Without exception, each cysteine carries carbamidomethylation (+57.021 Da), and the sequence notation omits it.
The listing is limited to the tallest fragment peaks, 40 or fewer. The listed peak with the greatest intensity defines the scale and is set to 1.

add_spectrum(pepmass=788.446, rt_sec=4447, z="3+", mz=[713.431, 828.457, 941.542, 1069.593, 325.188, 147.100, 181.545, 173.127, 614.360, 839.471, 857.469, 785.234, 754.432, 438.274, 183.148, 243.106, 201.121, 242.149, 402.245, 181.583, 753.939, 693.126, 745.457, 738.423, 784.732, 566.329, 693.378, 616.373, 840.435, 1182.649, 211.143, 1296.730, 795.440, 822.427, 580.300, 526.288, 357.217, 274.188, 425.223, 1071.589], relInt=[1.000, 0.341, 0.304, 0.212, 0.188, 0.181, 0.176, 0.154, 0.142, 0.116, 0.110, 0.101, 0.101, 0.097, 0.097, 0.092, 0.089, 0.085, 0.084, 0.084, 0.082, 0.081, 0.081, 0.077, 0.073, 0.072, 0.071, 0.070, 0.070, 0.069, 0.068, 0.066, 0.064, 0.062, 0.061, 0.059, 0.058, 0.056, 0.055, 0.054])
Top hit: TVNQSLLTPLNLQIDPTIQRV [0.99]
Modifications: none; Chemical formula: C104H179N29O33; Explained intensity: 71%; Source protein: Keratin, type II cytoskeletal 6A (KRT6A, P02538); Protein's organism: Homo sapiens
Marked peaks: 274.19: y2+ | 402.25: y3+ | 616.37: y5+ | 713.43: y6+ | 357.22: y6++ | 828.46: y7+ | 941.54: y8+ | 1069.59: y9+ | 1296.73: y11+ | 753.94: y13++ | 201.12: b2+ | 857.47: b8+ | 526.29: y9-H2O++ | 795.44: y14-H2O++ | 738.42: b7-H2O+ | 839.47: b8-H2O+ | 840.44: b8-NH3+ | 173.13: a2+ | 183.15: PL-CO internal | 211.14: PL internal | 242.15: LQ internal | 243.11: NQ internal | 325.19: PLN internal | 566.33: PLNLQ internal

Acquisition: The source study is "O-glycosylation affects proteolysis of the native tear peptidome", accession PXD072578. The sample derives from Homo sapiens. Experimental condition: material: tear fluid; extract: endogenous peptides (10 kDa filtrate). The workflow contained no protease digestion step. Which instrument and fragmentation? Orbitrap Eclipse and HCD.